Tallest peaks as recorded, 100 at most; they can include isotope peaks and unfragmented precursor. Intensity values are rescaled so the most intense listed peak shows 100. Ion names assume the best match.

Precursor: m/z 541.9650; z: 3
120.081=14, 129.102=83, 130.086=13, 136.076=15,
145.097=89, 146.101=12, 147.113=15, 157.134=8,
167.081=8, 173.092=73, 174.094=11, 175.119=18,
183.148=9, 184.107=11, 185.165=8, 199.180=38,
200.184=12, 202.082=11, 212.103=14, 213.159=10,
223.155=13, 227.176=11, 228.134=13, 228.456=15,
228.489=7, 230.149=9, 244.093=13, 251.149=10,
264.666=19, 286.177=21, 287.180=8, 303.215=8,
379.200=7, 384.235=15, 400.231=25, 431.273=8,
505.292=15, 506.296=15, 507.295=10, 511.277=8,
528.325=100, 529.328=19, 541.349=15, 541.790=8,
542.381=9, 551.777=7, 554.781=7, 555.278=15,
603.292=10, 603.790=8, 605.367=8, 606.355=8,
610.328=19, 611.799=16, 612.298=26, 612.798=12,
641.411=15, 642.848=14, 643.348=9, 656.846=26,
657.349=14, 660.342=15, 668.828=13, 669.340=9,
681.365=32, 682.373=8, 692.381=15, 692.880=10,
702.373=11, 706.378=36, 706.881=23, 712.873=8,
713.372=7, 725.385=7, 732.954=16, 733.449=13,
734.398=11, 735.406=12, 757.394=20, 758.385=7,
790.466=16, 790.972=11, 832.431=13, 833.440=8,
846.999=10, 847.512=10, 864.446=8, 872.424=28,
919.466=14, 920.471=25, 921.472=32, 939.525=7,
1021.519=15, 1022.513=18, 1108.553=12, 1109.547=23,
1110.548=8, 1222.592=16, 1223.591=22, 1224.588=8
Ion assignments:
* 147.11 = y1 +K
* 702.37 = y6
* 734.40 = y13 2+
* 384.24 = b3 +RLN
* 610.33 = b5 +PE
* 681.37 = b6 +A
* 129.10 = y1-H2O
* 130.09 = y1-NH3
* 669.34 = y12-NH3 2+
* 725.39 = y13-H2O 2+
* 184.11 = b3-NH3 2+
* 682.37 = b6 iso1
Peptide: RLNPEALQAEQLNK
How sure: 90%
Other possibilities: none
Theoretical neutral mass: 1622.8740 Da
Precursor error: -0.5 ppm
Matched intensity: 14%
Taxon: Homo sapiens
Measured neutral mass: 1622.873 Da

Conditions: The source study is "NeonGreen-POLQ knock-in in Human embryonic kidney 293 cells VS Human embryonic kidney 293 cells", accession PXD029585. Species: Homo sapiens. Cleavage enzyme: trypsin. Mass spectrometer Orbitrap Exploris 480, fragmentation HCD.